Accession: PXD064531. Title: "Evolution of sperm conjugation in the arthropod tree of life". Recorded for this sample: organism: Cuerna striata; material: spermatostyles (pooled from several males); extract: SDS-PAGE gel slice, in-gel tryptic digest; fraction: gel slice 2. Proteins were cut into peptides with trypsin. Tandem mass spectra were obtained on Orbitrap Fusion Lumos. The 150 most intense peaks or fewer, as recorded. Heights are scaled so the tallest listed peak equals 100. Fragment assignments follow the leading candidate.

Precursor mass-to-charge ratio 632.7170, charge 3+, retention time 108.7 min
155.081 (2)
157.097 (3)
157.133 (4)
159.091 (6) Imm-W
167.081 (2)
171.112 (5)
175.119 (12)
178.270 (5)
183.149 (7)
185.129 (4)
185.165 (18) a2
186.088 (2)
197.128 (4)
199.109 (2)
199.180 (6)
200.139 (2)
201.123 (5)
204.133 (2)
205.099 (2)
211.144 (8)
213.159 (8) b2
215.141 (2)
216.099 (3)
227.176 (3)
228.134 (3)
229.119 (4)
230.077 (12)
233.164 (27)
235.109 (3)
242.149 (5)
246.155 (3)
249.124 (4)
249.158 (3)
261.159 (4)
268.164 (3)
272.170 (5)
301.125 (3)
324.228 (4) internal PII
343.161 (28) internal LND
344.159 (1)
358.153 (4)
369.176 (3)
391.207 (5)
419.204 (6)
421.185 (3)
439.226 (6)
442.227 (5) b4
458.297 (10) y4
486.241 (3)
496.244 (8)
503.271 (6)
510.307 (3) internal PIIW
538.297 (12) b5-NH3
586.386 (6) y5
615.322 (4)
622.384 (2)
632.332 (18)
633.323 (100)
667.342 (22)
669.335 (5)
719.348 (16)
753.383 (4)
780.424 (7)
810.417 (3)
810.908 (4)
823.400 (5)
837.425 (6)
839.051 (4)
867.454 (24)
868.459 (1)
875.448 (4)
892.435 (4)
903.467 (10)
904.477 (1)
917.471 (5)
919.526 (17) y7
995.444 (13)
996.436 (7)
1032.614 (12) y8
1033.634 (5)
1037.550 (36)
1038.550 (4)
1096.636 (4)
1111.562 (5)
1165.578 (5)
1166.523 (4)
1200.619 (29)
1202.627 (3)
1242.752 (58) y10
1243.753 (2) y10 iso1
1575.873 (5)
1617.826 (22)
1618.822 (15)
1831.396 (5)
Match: VLNDIVPIIWFKPTLK
P(correct): 0.90
Modified residues: none | Precursor error: +0.4 ppm | Bonds covered: 7 of 15 | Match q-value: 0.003 | From protein: AAA+ ATPase domain-containing protein (g.20111, A0A1B6F6A7) | Location: 2451-2466 | Precursor neutral mass: 1895.129 Da